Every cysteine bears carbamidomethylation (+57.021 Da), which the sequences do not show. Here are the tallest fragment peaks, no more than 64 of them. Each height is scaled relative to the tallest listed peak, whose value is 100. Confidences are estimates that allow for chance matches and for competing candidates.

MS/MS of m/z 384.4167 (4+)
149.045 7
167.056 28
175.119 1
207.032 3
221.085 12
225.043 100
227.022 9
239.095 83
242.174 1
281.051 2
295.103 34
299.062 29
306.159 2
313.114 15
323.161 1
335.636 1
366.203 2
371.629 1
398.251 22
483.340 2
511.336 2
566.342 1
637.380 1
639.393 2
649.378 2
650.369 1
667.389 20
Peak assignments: no assignments
Ranked matches: no peptide assigned
Neutral mass: 1533.638 Da

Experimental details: The biological source of the sample is Homo sapiens. Digestion protease: trypsin. Run on Q Exactive, fragmented with HCD.